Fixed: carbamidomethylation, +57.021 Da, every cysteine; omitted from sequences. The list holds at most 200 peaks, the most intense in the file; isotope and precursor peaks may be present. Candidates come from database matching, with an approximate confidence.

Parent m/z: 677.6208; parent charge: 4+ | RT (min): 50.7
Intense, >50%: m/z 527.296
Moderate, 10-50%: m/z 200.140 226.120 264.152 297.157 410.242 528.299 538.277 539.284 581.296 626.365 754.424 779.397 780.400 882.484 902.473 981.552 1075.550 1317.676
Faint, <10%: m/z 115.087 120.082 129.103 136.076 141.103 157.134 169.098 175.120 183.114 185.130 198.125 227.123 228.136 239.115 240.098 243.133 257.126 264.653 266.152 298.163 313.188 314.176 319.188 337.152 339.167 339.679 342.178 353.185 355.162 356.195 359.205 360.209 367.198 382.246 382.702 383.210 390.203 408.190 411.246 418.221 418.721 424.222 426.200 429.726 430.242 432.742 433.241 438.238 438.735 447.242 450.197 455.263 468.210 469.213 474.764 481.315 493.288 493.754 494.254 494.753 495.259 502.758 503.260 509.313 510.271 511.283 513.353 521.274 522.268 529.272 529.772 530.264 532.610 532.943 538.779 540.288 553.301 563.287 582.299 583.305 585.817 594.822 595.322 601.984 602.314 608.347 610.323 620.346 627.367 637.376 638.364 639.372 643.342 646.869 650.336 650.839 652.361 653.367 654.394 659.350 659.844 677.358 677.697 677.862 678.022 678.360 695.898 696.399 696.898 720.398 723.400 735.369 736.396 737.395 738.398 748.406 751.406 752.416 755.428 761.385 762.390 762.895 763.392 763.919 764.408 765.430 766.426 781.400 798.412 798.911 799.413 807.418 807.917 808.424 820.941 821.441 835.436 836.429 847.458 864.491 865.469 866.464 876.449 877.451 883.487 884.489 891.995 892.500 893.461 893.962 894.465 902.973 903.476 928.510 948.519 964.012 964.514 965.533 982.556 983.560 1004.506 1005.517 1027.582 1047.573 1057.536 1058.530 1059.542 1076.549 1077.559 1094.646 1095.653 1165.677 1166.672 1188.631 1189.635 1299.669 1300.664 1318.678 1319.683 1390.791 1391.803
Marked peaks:
mz,ion
175.120,y1
359.205,y3
430.242,y4
527.296,y5
264.152,y5(2+)
626.365,y6
754.424,y7
882.484,y8
981.552,y9
1094.646,y10
1165.677,y11
1390.791,y13
695.898,y13(2+)
266.152,b3
353.185,b4
468.210,b5
581.296,b6
779.397,b8
876.449,b9
1004.506,b10
1075.550,b11
1188.631,b12
1317.676,b13
342.178,y3-17
510.271,y5-17
737.395,y7-17
432.742,y8-18(2+)
638.364,y12-18(2+)
751.406,y14-18(2+)
450.197,b5-18
563.287,b6-18
761.385,b8-18
1057.536,b11-18
1058.530,b11-17
1299.669,b13-18
553.301,a6
141.103,internal-PA-28
157.134,internal-AI-28
169.098,internal-PA
185.130,internal-AI
198.125,internal-PQ-28
200.140,internal-VQ-28
226.120,internal-PQ
228.136,internal-VQ
243.133,internal-IE
257.126,internal-QQ
297.157,internal-PQA
313.188,internal-QAI
337.152,internal-EPQ-18
355.162,internal-EPQ
356.195,internal-VQQ
410.242,internal-PQAI
424.222,internal-PTPQ
426.200,internal-EPQA
455.263,internal-VQQV
495.259,internal-PTPQA
509.313,internal-PQAIV
539.284,internal-PQAIE
608.347,internal-PTPQAI
227.123,internal-PQ+i
264.653,y5(2+)+i
298.163,internal-PQA+i
360.209,y3+i
411.246,internal-PQAI+i
433.241,y8-18(2+)+i
469.213,b5+i
528.299,y5+i
540.288,internal-PQAIE+i
582.299,b6+i
583.305,b6+2i
627.367,y6+i
696.399,y13(2+)+i
696.898,y13(2+)+2i
738.398,y7-17+i
755.428,y7+i
762.390,b8-18+i
763.392,b8-18+2i
780.400,b8+i
781.400,b8+2i
877.451,b9+i
883.487,y8+i
884.489,y8+2i
982.556,y9+i
983.560,y9+2i
1005.517,b10+i
1059.542,b11-17+i
1076.549,b11+i
1077.559,b11+2i
1095.653,y10+i
1166.672,y11+i
1189.635,b12+i
1300.664,b13-18+i
1318.678,b13+i
1319.683,b13+2i
1391.803,y13+i
Assignment: PPASDLPTPQAIEPQAIVQQVPAPSR, probability 99%
Modified residues: none; Chemical formula: C120H195N33O38; Calculated monoisotopic mass: 2706.4341 Da; Precursor mass error: +7.4 ppm; Bonds covered: 20 of 25; Organism: Homo sapiens; Residues the ladder does not order: P1-A3, P7-T8, P14-Q15, P24-S25

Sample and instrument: The biological material was derived from Homo sapiens. The technique used to fragment the peptides was HCD.